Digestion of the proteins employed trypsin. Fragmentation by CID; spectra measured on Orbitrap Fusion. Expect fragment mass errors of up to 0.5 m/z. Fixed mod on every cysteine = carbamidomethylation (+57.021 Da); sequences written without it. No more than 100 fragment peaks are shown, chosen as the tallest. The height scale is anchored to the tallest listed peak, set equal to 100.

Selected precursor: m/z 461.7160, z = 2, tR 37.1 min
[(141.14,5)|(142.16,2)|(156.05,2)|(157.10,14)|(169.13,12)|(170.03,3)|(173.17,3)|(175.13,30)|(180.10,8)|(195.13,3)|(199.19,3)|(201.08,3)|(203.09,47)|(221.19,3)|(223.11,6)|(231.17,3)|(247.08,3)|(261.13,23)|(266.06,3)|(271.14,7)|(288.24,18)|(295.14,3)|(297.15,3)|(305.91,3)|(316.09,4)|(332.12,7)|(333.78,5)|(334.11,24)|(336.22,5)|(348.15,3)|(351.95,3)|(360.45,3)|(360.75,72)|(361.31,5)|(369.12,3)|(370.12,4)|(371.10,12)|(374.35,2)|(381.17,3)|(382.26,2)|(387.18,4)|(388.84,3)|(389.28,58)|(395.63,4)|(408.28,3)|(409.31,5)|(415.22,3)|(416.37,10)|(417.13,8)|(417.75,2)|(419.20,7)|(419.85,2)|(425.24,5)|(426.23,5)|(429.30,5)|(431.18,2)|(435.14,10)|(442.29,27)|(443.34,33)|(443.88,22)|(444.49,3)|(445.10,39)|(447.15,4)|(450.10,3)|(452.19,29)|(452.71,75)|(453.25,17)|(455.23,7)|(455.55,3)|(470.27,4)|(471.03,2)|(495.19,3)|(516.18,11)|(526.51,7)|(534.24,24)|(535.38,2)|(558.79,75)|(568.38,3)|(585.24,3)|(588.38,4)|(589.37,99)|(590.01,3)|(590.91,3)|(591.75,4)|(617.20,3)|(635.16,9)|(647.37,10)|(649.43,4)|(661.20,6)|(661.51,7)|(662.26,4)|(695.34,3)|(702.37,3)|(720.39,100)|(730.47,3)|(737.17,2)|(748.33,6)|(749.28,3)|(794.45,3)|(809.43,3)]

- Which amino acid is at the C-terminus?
  The residue is arginine (R).

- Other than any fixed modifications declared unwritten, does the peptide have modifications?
  None.

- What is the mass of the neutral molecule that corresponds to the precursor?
  A neutral mass of 921.417 Da follows from (m/z − 1.00728) × 2.

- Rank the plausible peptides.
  {"SDMEATLR": "99%"}

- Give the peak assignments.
  y1-H2O (157.10), y1 or a2 (175.13), b2 (203.09), y2 (288.24), b3-H2O (316.09), b3 (334.11), y6++ (360.75), y3 (389.28), a4 (435.14), y4-H2O (442.29), y4-NH3 (443.34), b4-H2O (445.10), precursor-H2O++ (452.71), b5-H2O (516.18), b5 (534.24), b5 M+1 (535.38), y5 (589.37), b6-H2O (617.20), b6 (635.16), y6-H2O (702.37), y6 (720.39), b7 (748.33), b7 M+1 (749.28)

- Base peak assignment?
  That peak, m/z 720.39, is y6: the last 6 residues (MEATLR), charge 1+.